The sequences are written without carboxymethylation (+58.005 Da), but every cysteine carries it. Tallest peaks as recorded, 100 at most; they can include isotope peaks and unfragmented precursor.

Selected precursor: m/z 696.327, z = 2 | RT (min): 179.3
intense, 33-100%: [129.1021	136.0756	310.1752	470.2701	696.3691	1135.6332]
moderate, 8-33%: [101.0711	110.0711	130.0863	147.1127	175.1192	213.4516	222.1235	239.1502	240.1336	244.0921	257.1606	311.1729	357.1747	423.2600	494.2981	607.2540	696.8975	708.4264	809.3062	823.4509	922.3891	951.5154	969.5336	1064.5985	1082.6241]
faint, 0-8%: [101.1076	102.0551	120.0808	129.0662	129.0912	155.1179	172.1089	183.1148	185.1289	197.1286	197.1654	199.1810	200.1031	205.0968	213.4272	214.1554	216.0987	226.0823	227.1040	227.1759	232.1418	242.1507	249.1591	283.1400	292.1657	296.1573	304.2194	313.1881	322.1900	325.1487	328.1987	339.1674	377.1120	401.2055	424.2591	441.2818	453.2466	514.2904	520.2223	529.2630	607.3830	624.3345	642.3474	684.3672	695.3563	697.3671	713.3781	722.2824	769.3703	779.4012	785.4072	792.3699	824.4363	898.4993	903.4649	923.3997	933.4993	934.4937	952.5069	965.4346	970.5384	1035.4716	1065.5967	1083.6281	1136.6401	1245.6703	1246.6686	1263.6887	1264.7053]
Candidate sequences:
#1 ENLLLSDSPSCR: very high
PTMs: only the fixed ones
Molecular formula: C56H94N16O23S
Calculated monoisotopic mass: 1390.6398 Da
Bonds covered: 8 of 11
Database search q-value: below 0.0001
Organism: Callithrix jacchus
Precursor neutral mass: 1390.639 Da
Residues the ladder does not order: E1-N2, P9-C11
Peak identities:
- y1, 175.1192
- y4, 520.2223
- y5, 607.2540
- y6, 722.2824
- y7, 809.3062
- y8, 922.3891
- y9, 1035.4716
- b2, 244.0921
- b3, 357.1747
- b4, 470.2701
- b7, 785.4072
- b2-H2O, 226.0823
- b3-H2O, 339.1674
- a1, 102.0551
- a2, 216.0987
- y8 13C, 923.3997

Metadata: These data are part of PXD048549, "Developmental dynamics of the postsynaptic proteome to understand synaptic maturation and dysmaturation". Organisms in this study: Callithrix jacchus and Mus musculus. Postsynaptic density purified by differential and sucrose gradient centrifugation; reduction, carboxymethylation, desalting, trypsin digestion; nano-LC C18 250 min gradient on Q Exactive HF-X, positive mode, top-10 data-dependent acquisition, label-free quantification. Sample conditions: health: normal; time: adult; extract: postsynaptic density fraction. Digestion enzyme: trypsin. MS/MS on Q Exactive HF-X, fragmentation by HCD.